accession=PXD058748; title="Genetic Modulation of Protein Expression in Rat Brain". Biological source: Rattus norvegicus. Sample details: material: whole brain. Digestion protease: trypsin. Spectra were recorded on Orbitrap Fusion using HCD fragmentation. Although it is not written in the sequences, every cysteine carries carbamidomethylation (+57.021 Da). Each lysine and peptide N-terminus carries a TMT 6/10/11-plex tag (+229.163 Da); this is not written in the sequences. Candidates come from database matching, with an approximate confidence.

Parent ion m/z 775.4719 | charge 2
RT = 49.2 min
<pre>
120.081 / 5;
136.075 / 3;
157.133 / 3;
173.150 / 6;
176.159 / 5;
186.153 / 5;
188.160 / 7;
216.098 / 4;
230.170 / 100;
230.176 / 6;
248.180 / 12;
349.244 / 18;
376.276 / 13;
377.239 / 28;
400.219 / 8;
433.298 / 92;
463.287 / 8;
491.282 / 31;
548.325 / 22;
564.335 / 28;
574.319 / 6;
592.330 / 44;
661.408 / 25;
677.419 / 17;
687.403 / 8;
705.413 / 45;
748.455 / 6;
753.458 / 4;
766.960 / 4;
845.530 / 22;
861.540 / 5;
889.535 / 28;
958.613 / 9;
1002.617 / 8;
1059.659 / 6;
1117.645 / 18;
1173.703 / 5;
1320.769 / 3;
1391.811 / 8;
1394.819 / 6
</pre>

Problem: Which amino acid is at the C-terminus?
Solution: K (lysine).

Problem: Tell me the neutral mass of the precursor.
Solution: 1548.929 Da, where the mass equals 2 times (m/z − 1.00728).

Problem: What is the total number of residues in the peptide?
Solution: A total of 10 residues.

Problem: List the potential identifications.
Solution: FNTLAIIDGK
Estimated confidence: 99%
Not ruled out: none close

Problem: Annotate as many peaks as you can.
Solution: 120.08 = immonium F | 216.10 = internal NT | 230.17 = intact tag | 349.24 = a1 | 376.28 = y1 | 377.24 = b1 | 400.22 = internal NTLA | 433.30 = y2 | 463.29 = a2 | 491.28 = b2 | 548.33 = y3 | 564.34 = a3 | 574.32 = b3-H2O | 592.33 = b3 | 661.41 = y4 | 677.42 = a4 | 687.40 = b4-H2O | 705.41 = b4 | 766.96 = precursor-NH3^2 | 845.53 = y6 | 861.54 = a6 | 889.54 = b6 | 958.61 = y7 | 1002.62 = b7 | 1059.66 = y8 | 1117.65 = b8 | 1173.70 = y9

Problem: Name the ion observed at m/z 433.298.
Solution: The ion y2 accounts for m/z 433.298: the last 2 residues (GK), charge 1+.

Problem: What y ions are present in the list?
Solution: y1, y2, y3, y4, y6, y7, y8 and y9.

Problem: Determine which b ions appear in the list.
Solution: b1, b2, b3, b4, b6, b7 and b8.